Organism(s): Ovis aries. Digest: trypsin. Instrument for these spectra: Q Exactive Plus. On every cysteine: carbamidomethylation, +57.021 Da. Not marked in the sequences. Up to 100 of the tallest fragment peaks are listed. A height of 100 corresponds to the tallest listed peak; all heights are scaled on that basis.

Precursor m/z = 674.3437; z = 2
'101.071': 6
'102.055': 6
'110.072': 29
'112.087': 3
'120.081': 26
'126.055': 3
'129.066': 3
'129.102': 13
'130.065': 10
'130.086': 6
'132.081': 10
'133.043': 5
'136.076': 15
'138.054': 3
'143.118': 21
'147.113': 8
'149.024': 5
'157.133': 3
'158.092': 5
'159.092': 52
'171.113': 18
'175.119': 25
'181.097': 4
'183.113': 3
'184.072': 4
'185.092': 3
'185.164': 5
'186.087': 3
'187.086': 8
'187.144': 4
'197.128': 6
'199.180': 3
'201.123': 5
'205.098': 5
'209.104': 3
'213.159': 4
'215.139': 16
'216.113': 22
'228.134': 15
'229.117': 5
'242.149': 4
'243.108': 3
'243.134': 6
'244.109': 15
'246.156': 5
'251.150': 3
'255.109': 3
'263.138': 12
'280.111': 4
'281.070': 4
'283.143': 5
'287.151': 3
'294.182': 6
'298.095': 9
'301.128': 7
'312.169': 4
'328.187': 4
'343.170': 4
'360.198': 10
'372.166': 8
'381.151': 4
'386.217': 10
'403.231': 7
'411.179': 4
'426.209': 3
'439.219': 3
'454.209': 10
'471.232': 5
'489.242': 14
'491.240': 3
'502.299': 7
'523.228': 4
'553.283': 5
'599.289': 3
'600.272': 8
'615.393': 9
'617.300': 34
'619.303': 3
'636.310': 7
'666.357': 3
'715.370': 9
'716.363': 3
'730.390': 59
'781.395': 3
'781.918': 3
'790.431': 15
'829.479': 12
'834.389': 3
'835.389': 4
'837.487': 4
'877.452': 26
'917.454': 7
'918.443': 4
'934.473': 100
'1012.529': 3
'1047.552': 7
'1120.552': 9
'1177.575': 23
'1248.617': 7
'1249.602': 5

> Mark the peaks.
101.071: Q immonium
102.055: E immonium
112.087: R-NH3 immonium
120.081: F immonium
129.066: AG internal
143.118: a2
158.092: y1-NH3
159.092: W immonium
171.113: b2
175.119: y1
186.087: NA internal
205.098: GF internal
216.113: GW-CO internal
228.134: b3
242.149: LQ internal
244.109: GW internal
246.156: y2
301.128: GWG internal
343.170: y3-NH3
360.198: y3
372.166: AGWG internal
471.232: b5
489.242: y4
599.289: y5-H2O
600.272: y5-NH3
617.300: y5
730.390: y6
877.452: y7
917.454: y8-NH3
934.473: y8
1120.552: y9
1177.575: y10
1248.617: y11

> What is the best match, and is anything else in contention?
1. VAGWGFLQENAR [99%]

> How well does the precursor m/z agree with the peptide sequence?
Compared with the calculated m/z (674.3438), the error amounts to -0.2 ppm.

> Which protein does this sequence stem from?
Acrosin (ACR, Q9GL10), residues 177 to 188; number of other genes with the same peptide: 1.